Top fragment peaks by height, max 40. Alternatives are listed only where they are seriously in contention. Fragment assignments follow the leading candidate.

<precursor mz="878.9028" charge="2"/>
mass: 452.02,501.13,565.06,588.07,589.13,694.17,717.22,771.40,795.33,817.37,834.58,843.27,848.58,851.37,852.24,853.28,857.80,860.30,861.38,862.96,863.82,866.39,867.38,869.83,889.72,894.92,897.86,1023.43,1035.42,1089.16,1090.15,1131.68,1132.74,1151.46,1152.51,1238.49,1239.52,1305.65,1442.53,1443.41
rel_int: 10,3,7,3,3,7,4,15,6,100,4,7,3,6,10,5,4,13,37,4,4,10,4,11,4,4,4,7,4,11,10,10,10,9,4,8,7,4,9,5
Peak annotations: y3 (452.02), b5-18 (501.13), y4 (565.06), b6-18 (588.07), y5 (694.17), b8-17 (717.22), y14(2+) (771.40), y6 (795.33), prec-18(2+) (869.83), y8 (1023.43), a11 (1035.42), y10 (1151.46), y10 iso1 (1152.51), y11 (1238.49), y11 iso1 (1239.52), b13 (1305.65), y13 (1442.53), y13 iso1 (1443.41)
Peptide matches:
1. NTVGFSGADLTEIC[+45.9877]QR (confidence 0.99)
Mods: methylthio (MMTS) blocking on C14
Chemical formula: C72H117N21O26S2
Calculated mass: 1755.7920 Da
Precursor error: -0.5 ppm
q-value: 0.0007
Precursor neutral mass: 1755.791 Da
Residues the ladder does not order: N1-T2, G4-F5, G7-A8, D9-L10, C14-R16

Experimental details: Organisms in this study: Caenorhabditis elegans and Homo sapiens. Recorded for this sample: material: whole worms; genotype: HA::PAQR-2 (endogenous tag); extract: anti-HA immunoprecipitate; method: Orbitrap Fusion, CID ion trap. Digestion enzyme: trypsin. MS/MS fragmentation: CID. Low-resolution MS/MS; allow 0.5 m/z on fragment masses.